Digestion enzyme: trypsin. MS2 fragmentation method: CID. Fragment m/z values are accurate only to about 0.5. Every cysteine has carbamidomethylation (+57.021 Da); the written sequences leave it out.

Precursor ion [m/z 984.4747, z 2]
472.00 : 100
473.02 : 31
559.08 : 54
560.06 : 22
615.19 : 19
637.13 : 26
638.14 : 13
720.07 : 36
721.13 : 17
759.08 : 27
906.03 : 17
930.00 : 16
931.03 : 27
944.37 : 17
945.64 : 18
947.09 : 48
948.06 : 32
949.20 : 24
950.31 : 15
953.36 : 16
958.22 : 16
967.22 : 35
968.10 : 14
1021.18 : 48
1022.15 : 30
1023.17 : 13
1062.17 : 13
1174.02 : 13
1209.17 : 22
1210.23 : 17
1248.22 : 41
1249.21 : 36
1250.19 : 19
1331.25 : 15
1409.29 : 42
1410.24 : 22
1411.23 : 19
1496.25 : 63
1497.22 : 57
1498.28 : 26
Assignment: GSFELWNLDFSLSPPTSA
Est. probability: 90%
Calculated monoisotopic mass: 1966.9313 Da; Precursor error: +1.8 ppm; Explained intensity: 70%; Bonds covered: 6 of 17; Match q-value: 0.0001; Residues the ladder does not order: G1-W6, N7-L8, S11-L12, P14-A18
Peak identities: 472.00 (y_5), 559.08 (y_6), 759.08 (y_8), 906.03 (y_9), 1021.18 (y_10), 1248.22 (y_12), 720.07 (b_6), 947.09 (b_8), 1062.17 (b_9), 1209.17 (b_10), 1409.29 (b_12), 1496.25 (b_13), 930.00 (b_8-NH3), 473.02 (y_5 13C), 560.06 (y_6 13C), 721.13 (b_6 13C), 948.06 (b_8 13C), 1022.15 (y_10 13C), 1210.23 (b_10 13C), 1249.21 (y_12 13C), 1410.24 (b_12 13C), 1497.22 (b_13 13C)